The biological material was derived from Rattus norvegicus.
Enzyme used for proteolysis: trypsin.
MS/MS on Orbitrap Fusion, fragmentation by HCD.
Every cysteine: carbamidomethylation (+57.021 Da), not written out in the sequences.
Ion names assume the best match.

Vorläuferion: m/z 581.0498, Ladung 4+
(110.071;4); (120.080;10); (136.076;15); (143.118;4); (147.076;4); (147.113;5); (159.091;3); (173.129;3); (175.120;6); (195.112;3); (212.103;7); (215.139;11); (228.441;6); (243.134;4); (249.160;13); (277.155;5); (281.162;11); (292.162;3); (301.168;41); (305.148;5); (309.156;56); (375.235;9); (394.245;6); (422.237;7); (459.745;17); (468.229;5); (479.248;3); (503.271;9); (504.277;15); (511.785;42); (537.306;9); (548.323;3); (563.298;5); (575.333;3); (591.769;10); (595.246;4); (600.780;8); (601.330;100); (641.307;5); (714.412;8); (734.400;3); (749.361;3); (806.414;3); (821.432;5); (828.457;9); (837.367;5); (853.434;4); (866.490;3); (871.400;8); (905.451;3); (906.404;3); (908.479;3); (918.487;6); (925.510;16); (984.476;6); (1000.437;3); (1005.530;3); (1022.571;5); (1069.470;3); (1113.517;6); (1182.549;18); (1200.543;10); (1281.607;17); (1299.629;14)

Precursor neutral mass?
2320.170 Da [(m/z − 1.00728) × 4].

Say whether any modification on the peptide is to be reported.
No, nothing to report.

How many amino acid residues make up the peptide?
20 residues long.

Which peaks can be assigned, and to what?
mz,ion
175.120,y_1
375.235,y_3
504.277,y_4
601.330,y_5
301.168,y_5(2+)
714.412,y_6
828.457,y_7
925.510,y_8
1022.571,y_9
511.785,y_9(2+)
277.155,b_2
871.400,b_7
984.476,b_8
1113.517,b_9
1200.543,b_10
600.780,b_10(2+)
1299.629,b_11
292.162,y_5-H2O(2+)
908.479,y_8-NH3
1005.530,y_9-NH3
503.271,y_9-NH3(2+)
1182.549,b_10-H2O
591.769,b_10-H2O(2+)
1281.607,b_11-H2O
641.307,b_11-H2O(2+)
249.160,a_2
195.112,internal-PP
212.103,internal-PN
215.139,internal-LE-CO
243.134,internal-LE
309.156,internal-PPN
422.237,internal-PPNL
110.071,imm(H)
136.076,imm(Y)

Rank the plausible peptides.
LYLDHNDLESVPPNLPESLR (0.99)

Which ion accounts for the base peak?
At m/z 601.330: y_5, corresponding to the last 5 residues (PESLR), charge 1+.

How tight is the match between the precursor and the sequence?
Theoretical m/z 581.0498; mass error +0.1 ppm.

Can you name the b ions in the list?
b2, b7, b8, b9, b10 and b11.